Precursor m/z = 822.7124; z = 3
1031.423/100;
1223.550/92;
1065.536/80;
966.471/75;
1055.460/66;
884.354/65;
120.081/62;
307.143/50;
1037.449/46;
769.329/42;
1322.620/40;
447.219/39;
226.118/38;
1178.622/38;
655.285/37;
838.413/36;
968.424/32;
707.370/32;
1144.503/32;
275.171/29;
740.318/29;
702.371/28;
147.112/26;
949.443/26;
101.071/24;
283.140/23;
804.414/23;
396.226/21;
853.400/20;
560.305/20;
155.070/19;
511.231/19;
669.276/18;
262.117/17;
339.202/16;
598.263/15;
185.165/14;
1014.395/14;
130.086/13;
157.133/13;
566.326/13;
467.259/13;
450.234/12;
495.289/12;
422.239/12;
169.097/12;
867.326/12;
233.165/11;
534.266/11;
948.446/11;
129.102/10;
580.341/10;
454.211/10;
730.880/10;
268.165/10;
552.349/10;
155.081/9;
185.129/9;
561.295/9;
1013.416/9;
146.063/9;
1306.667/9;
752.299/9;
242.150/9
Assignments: 147.11 = y1; 307.14 = y2; 454.21 = y3; 511.23 = y4; 598.26 = y5; 655.29 = y6; 769.33 = y7; 884.35 = y8; 1031.42 = y9; 1144.50 = y10; 669.28 = b5; 740.32 = b6; 853.40 = b7; 968.42 = b8; 1055.46 = b9; 1223.55 = b11; 1322.62 = b12; 129.10 = y1-H2O; 130.09 = y1-NH3; 752.30 = y7-NH3; 867.33 = y8-NH3; 1013.42 = y9-H2O; 1014.40 = y9-NH3; 1037.45 = b9-H2O; 146.06 = a1; 157.13 = int AL-CO; 169.10 = int PA; 185.13 = int AL; 262.12 = int FN; 268.17 = int PAV; 534.27 = int PHALD; 120.08 = imm F
Candidates, best first:
#1 [Acetyl]-MFNPHALDSPAVIFDNGSGFC[Carbamidomethyl]K (99%)
Formula: C110H160N28O33S2
Mass error: +0.4 ppm
Share of listed intensity explained: 56%
Bond coverage: 16 of 21
Protein's organism: Homo sapiens
Measured neutral mass: 2465.115 Da
Residues whose order the peaks leave open: M1-H5, P10-A11

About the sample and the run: The sample analysed here came from Homo sapiens. Sample conditions: material: ejaculated spermatozoa. Digestion of the proteins employed trypsin. Fragmented by HCD.